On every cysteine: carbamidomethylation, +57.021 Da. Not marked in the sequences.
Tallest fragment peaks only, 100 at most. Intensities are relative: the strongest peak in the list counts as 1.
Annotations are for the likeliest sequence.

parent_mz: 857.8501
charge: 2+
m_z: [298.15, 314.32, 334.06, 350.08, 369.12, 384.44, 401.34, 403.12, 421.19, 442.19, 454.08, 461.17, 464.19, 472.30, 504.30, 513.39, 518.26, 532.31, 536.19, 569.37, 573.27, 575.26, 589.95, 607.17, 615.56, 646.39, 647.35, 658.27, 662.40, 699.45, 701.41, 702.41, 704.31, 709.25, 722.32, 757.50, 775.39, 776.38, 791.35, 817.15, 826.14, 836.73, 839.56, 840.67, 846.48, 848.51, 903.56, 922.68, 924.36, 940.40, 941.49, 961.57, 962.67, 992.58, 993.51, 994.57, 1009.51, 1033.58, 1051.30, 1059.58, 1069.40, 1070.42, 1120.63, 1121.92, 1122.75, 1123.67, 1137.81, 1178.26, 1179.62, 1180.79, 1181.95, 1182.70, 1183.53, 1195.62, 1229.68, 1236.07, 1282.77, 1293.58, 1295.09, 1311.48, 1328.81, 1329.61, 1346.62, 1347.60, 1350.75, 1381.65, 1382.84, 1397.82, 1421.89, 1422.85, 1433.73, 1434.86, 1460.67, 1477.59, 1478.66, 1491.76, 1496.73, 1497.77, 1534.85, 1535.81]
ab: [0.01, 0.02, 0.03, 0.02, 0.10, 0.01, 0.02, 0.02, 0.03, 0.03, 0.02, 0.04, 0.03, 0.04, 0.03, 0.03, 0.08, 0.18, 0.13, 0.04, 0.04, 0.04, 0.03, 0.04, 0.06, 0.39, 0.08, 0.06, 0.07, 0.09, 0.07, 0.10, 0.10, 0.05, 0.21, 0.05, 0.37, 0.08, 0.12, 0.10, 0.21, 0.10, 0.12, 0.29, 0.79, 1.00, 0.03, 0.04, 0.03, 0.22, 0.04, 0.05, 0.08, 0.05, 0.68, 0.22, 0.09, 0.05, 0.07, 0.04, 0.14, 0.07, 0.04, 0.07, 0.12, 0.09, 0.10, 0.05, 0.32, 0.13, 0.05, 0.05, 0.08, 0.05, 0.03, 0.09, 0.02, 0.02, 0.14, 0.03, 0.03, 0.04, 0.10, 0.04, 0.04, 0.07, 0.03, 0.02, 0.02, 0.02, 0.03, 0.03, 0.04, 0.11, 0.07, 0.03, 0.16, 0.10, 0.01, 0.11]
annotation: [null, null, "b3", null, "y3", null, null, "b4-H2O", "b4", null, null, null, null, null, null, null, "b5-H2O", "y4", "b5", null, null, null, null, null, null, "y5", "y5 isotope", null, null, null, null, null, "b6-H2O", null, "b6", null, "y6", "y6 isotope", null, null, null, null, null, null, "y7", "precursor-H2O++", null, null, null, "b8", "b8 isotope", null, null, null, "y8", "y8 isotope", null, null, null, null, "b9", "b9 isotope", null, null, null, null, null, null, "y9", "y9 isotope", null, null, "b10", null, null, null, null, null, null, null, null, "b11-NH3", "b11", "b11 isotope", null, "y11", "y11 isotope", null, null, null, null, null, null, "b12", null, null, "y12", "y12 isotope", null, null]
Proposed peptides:
- AM[Oxidation]DSDWFAENYMGR[Label:13C(6)] (confident, 99%)
Chemical formula: C67[13C]6H101N19O25S2; Theoretical neutral mass: 1713.6859 Da; Measured neutral mass: 1713.686 Da; Residues the ladder does not order: A1-M2, G13-R14

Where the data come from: The biological source of the sample is Homo sapiens. Recorded for this sample: strain: Flp-In T-REx 293; material: cells; time: 3 h induction. The protease used was trypsin. Data acquired on LTQ Orbitrap Elite. Fragment masses are of low resolution, good to about 0.5 m/z.